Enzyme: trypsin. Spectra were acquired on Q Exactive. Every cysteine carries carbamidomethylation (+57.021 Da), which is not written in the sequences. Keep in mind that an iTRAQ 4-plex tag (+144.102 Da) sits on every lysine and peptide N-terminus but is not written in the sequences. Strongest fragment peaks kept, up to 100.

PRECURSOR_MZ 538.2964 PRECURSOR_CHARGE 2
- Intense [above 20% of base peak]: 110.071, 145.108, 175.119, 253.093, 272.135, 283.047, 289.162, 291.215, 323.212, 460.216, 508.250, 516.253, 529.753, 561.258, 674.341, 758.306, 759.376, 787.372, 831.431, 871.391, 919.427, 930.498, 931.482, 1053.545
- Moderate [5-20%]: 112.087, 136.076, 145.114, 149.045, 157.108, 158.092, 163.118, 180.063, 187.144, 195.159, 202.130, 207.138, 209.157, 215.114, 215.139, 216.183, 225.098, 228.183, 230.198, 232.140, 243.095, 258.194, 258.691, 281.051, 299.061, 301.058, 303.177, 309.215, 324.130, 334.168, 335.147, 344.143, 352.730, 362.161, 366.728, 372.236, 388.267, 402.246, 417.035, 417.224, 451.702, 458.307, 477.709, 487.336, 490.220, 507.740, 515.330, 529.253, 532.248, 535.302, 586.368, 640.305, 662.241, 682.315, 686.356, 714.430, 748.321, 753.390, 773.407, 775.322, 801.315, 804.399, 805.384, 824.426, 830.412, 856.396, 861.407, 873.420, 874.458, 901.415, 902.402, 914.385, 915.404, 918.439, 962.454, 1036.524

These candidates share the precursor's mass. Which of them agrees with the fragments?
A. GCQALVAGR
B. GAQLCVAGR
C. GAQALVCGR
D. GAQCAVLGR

Choice A, GCQALVAGR.

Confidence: 90%
Fragment matches: 112.087 imm R-NH3, 145.108 intact tag, 157.108 y1-H2O, 158.092 y1-NH3, 175.119 y1, 202.130 b1, 215.114 y2-NH3, 232.140 y2, 303.177 y3, 334.168 a2, 362.161 b2, 402.246 y4, 490.220 b3, 515.330 y5, 561.258 b4, 586.368 y6, 674.341 b5, 714.430 y7, 773.407 b6, 874.458 y8